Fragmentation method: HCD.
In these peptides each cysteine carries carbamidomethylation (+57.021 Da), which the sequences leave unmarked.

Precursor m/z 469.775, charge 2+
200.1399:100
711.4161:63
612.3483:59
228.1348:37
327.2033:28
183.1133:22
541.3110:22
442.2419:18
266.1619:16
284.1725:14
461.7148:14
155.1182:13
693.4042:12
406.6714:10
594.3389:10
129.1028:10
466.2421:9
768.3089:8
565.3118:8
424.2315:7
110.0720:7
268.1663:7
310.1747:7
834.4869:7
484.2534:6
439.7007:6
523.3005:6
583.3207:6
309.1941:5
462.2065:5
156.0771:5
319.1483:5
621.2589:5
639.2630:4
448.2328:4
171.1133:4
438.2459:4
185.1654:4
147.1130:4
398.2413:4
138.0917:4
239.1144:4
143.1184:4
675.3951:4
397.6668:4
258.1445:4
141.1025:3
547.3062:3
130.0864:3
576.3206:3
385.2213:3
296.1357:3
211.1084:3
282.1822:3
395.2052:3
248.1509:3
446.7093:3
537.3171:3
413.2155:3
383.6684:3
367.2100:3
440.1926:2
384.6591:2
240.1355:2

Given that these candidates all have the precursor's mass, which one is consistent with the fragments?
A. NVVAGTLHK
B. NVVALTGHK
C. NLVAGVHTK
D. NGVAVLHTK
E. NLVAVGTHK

Answer: E

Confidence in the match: near certain
Ion assignments: 110.0720 [Imm-H], 129.1028 [y1-18], 130.0864 [y1-17], 143.1184 [int(VA-28)], 147.1130 [y1], 171.1133 [int(VA)], 200.1399 [a2], 211.1084 [b2-17], 228.1348 [b2], 239.1144 [int(TH)], 240.1355 [int(VGT-18)], 258.1445 [int(VGT)], 266.1619 [y2-18], 284.1725 [y2], 296.1357 [int(GTH)], 309.1941 [b3-18], 310.1747 [b3-17], 327.2033 [b3], 367.2100 [y3-18], 385.2213 [y3], 395.2052 [int(VGTH)], 398.2413 [b4], 424.2315 [y4-18], 442.2419 [y4], 523.3005 [y5-18], 541.3110 [y5], 594.3389 [y6-18], 612.3483 [y6], 693.4042 [y7-18], 711.4161 [y7]